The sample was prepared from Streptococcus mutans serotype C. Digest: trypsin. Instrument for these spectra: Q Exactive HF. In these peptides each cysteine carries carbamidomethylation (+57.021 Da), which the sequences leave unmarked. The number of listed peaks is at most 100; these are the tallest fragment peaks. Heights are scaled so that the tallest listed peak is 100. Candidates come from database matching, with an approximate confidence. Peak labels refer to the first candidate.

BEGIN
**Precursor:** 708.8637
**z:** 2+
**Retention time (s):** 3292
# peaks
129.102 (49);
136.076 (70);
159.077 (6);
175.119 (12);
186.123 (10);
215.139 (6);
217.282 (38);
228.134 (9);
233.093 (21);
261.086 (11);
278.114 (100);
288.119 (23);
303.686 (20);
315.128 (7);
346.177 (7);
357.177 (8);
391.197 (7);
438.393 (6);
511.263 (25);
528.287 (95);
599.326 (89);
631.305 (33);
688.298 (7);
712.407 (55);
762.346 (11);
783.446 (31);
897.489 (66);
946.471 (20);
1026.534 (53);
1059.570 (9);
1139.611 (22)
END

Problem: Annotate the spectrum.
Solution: 175.119 = y1; 528.287 = y4; 599.326 = y5; 712.407 = y6; 783.446 = y7; 897.489 = y8; 1026.534 = y9; 1139.611 = y10; 278.114 = b2; 391.197 = b3; 511.263 = y4-NH3; 261.086 = b2-NH3; 688.298 = b6-NH3; 228.134 = int(NI); 315.128 = int(ENA); 357.177 = int(NIE); 136.076 = imm Y

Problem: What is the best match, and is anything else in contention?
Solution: YNIENALAPQQR [0.99]

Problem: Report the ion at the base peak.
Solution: m/z 278.114 = b2; the first 2 residues (YN), charge 1+.

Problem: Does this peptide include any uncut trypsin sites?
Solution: None.

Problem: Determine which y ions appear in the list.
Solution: y1, y4, y5, y6, y7, y8, y9 and y10.

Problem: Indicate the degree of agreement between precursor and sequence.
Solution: The calculated m/z comes out at 708.8651, for an error of -2.0 ppm.